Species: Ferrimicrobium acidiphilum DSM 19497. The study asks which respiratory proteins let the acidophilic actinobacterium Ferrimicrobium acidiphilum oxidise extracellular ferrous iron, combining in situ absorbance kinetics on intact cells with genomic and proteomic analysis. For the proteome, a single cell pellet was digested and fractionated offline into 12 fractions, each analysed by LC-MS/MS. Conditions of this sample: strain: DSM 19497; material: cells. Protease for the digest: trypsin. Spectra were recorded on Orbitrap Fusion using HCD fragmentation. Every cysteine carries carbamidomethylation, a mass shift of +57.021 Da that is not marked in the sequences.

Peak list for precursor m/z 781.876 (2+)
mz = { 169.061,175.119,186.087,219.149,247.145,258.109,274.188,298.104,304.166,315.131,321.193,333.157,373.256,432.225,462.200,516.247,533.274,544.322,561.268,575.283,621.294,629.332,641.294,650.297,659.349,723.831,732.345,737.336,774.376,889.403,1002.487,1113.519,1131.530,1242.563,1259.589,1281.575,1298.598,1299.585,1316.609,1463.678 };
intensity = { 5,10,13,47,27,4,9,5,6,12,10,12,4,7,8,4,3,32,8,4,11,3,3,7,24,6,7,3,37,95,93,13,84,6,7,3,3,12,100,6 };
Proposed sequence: VFGQELDDDGNVVR (near certain)
Modifications: none
Formula: C66H103N19O25
Theoretical neutral mass: 1561.7372 Da
Cleavages seen: 12 of 13
Stretches of unproven order: G10-N11
Labelled peaks:
175.119  y1+
274.188  y2+
373.256  y3+
544.322  y5+
659.349  y6+
774.376  y7+
889.403  y8+
1002.487  y9+
1131.530  y10+
1259.589  y11+
1316.609  y12+
1463.678  y13+
732.345  y13++
247.145  b2+
304.166  b3+
432.225  b4+
561.268  b5+
1113.519  y10-H2O+
1242.563  y11-NH3+
621.294  y11-H2O++
1298.598  y12-H2O+
1299.585  y12-NH3+
650.297  y12-NH3++
723.831  y13-NH3++
219.149  a2+
533.274  a5+
186.087  int. GQ
258.109  int. QE
315.131  int. GQE
333.157  int. FGQ
462.200  int. FGQE